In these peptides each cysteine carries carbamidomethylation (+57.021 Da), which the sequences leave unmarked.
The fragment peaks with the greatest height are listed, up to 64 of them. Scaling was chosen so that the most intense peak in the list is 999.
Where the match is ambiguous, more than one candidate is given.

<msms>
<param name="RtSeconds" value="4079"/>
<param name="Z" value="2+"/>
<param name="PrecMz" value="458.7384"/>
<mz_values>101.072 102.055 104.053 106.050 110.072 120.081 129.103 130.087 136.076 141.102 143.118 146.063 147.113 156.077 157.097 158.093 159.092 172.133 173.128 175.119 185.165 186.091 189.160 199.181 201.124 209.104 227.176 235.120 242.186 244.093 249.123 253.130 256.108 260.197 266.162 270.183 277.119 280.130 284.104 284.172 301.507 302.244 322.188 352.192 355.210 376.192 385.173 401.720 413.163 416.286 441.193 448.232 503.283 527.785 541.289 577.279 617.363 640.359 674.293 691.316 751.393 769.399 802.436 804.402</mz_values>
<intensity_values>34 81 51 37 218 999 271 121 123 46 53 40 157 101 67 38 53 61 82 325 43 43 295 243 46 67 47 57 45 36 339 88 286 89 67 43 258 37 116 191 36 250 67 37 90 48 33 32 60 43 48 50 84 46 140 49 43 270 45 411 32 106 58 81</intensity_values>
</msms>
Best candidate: FEVWAHK
Probability: 99%
Calculated mass: 915.4603 Da; Precursor mass error: +2.1 ppm; Intensity explained: 45%; Backbone bonds with an ion: 6 of 6; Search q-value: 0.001; Species: Gallus gallus; Neutral mass: 915.462 Da; Order not fixed by the main ion series: none
Assignments: 147.113 y1, 284.172 y2, 355.210 y3, 541.289 y4, 640.359 y5, 769.399 y6, 277.119 b2, 129.103 y1-H2O, 130.087 y1-NH3, 266.162 y2-H2O, 751.393 y6-H2O, 249.123 a2, 102.055 imm. E, 110.072 imm. H, 120.081 imm. F, 159.092 imm. W

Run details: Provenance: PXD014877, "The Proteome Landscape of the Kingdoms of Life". Conditions of this sample: organism: Gallus gallus; fraction: high-pH fraction 7. The protease used was trypsin. The peptide ions were fragmented by HCD; the mass spectrometer was Q Exactive.